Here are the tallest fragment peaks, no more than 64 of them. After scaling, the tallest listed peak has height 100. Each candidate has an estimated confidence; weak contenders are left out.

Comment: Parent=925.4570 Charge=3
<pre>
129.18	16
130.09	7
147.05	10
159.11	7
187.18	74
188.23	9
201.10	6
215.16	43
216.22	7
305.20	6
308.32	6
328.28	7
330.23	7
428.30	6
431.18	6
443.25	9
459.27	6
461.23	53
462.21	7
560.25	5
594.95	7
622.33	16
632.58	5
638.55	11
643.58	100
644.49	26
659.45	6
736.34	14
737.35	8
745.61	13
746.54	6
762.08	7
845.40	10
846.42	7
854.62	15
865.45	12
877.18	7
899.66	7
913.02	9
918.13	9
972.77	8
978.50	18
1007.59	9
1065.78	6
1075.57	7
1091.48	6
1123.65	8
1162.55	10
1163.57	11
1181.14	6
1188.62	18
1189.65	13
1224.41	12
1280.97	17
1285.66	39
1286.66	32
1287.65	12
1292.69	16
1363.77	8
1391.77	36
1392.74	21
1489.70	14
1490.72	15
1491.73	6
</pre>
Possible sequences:
- TILSDDWKDAKTDPPIIEGNMESAK	confident
PTMs: none
Molecular formula: C120H192N30O43S
Calculated monoisotopic mass: 2773.3480 Da
Cleavages seen: 12 of 24
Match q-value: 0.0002
Organism: Mus musculus
Measured neutral mass: 2773.349 Da
Peak labels: {"147.05": "y1", "305.20": "y3", "736.34": "y7", "865.45": "y8", "978.50": "y9", "1091.48": "y10", "1188.62": "y11", "594.95": "y11++", "1285.66": "y12", "643.58": "y12++", "972.77": "y18++", "1065.78": "y19++", "1224.41": "y22++", "1280.97": "y23++", "215.16": "b2", "328.28": "b3", "1489.70": "b13", "745.61": "b13++", "129.18": "y1-H2O", "201.10": "y2-NH3", "187.18": "a2", "1162.55": "b21-NH3++ or b21-H2O++", "159.11": "imm(W)", "737.35": "y7 isotope", "1189.65": "y11 isotope", "1286.66": "y12 isotope", "1490.72": "b13 isotope"}

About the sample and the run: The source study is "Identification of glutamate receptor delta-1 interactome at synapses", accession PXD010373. The sample was taken from Mus musculus. The study maps proteins that bind the glutamate receptor delta-1 (GluD1) at developing synapses, to explain how it organises inhibitory synapses. GluD1 was immunoprecipitated from synaptic membrane fractions of postnatal day 15 mouse brains in three independent replicates, each compared with a control pull-down using total rabbit IgG. Experimental condition: strain: Swiss; material: brain synaptic membrane fraction; time: postnatal day 15; extract: immunoprecipitation, on-bead tryptic digest. Digest: trypsin. Fragment spectra were generated by HCD and measured on Orbitrap Fusion Lumos. Fragment m/z values are accurate only to about 0.5.